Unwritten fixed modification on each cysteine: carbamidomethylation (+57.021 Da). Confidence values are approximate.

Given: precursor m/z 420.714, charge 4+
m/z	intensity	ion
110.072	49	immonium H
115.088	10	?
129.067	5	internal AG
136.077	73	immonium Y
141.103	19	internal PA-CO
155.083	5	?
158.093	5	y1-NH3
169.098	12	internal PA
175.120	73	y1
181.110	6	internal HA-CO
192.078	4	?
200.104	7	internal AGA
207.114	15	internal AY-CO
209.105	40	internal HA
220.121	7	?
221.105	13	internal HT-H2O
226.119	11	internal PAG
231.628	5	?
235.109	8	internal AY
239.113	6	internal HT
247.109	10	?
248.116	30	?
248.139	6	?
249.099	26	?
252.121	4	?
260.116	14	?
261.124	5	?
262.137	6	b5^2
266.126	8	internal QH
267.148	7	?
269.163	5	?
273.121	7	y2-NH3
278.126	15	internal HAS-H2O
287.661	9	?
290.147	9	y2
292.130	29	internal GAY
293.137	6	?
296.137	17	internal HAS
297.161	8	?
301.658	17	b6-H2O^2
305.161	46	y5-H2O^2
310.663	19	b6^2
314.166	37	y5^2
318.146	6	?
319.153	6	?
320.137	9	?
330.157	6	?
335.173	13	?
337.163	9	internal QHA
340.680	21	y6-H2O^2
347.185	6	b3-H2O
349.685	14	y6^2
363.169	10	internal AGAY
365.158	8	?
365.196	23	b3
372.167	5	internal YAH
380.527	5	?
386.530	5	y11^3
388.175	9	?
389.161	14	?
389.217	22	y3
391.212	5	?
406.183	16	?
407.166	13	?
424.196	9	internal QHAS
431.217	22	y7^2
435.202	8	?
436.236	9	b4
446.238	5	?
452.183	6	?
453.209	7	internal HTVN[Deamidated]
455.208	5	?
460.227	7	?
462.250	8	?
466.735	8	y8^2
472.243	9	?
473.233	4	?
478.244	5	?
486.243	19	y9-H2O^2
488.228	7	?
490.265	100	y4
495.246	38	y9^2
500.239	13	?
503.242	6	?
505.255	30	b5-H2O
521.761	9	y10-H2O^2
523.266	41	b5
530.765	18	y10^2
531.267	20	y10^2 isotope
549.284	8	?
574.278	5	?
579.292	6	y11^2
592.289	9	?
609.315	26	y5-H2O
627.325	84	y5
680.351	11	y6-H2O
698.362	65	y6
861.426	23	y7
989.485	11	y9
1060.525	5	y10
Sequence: VQHASPAGAYAHTVN[Deamidated]R
Conf.: 0.99
Mods: deamidation on N15; Bonds covered: 13 of 15; Protein match: Alkaline phosphatase, germ cell type (ALPG, P10696); Protein positions: 170-185; Protein's organism: Homo sapiens; Precursor neutral mass: 1678.827 Da

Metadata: The sample was taken from Homo sapiens. The proteins were cleaved with trypsin. Method used for fragmentation: HCD.